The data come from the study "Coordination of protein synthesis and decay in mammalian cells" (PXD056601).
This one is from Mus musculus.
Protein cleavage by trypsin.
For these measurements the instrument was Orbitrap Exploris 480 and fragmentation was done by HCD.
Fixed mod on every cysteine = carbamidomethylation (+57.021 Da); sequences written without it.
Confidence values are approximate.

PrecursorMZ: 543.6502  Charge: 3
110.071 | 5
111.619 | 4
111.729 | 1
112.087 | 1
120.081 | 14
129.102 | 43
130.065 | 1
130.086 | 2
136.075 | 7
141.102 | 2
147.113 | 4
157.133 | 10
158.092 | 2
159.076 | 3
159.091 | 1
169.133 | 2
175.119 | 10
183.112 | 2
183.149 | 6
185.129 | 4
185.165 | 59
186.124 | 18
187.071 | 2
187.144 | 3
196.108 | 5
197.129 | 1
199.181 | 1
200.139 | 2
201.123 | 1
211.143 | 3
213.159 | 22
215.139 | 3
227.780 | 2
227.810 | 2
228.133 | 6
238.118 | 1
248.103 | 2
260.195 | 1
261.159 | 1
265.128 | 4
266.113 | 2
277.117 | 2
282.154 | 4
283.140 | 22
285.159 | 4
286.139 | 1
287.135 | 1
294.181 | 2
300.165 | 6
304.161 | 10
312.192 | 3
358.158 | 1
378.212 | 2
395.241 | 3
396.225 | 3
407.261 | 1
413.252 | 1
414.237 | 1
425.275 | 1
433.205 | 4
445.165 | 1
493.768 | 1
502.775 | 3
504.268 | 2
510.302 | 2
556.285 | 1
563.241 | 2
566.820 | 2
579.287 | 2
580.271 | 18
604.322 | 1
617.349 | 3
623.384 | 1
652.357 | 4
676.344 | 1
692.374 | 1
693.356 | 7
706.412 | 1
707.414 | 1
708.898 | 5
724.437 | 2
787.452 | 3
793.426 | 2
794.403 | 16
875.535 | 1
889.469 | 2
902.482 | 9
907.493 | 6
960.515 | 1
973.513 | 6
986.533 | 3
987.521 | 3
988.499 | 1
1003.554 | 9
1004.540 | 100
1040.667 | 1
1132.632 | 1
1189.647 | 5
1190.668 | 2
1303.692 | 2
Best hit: LVINGKPITIFQ(+0.98)ER [99%]
Formula: C75H125N19O21
Mass error: -0.6 ppm
Matched intensity: 63%
Bond coverage: 12 of 13
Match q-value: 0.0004
Labelled peaks:
| m/z | ion |
|---|---|
| 112.087 | imm. R-NH3 |
| 120.081 | imm. F |
| 158.092 | y1-NH3 |
| 175.119 | y1 |
| 183.149 | PI-CO internal |
| 185.165 | a2 |
| 186.124 | GK internal |
| 187.144 | IT-CO internal |
| 197.129 | IT-H2O internal |
| 200.139 | IN-CO internal |
| 211.143 | PI internal |
| 213.159 | b2 |
| 215.139 | IT internal |
| 228.133 | IN internal |
| 261.159 | IF internal |
| 277.117 | FQ(+0.98) internal |
| 287.135 | y2-NH3 |
| 294.181 | PIT-H2O internal |
| 300.165 | NGK internal |
| 304.161 | y2 |
| 312.192 | PIT internal |
| 413.252 | INGK internal |
| 425.275 | PITI internal |
| 433.205 | y3 |
| 493.768 | y8-H2O++ |
| 502.775 | y8++ |
| 563.241 | y4-NH3 |
| 566.820 | y9++ |
| 580.271 | y4 |
| 652.357 | y11++ |
| 693.356 | y5 |
| 708.898 | y12++ |
| 794.403 | y6 |
| 889.469 | y7-H2O |
| 907.493 | y7 |
| 986.533 | y8-H2O |
| 987.521 | y8-NH3 |
| 1004.540 | y8 |
| 1132.632 | y9 |
| 1189.647 | y10 |
| 1303.692 | y11 |